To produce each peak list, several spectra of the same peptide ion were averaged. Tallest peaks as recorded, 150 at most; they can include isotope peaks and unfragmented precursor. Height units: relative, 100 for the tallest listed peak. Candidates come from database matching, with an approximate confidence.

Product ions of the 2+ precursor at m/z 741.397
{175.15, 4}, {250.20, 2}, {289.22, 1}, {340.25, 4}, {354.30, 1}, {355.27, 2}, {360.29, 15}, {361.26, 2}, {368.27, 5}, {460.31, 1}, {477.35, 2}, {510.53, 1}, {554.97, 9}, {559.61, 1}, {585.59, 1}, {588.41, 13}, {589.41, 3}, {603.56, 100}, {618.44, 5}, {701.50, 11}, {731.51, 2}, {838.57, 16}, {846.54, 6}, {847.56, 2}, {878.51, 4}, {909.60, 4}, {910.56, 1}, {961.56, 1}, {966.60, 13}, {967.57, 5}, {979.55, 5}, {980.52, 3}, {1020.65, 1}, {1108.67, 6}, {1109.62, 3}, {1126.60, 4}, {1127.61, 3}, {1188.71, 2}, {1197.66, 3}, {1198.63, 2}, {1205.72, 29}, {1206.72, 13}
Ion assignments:
175.15  y1
289.22  y2
360.29  y3
361.26  y3 13C
554.97  y11 2+
588.41  y5
589.41  y5 13C
603.56  y12 2+
701.50  y6
838.57  y7
909.60  y8
910.56  y8 13C
966.60  y9
967.57  y9 13C
1108.67  y11
1109.62  y11 13C
1205.72  y12
1206.72  y12 13C
Candidates, best first:
* YIPAAGAHILDANR [99%]
Formula: C66H104N20O19; Calculated monoisotopic mass: 1480.7787 Da; Matched intensity: 80%; Cleavages seen: 10 of 13; Order not shown by the fragments: Y1-I2, L10-D11

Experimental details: The sample material stems from Zea mays. The fragments were produced by HCD. MS2 resolution: low (0.5 m/z tolerance).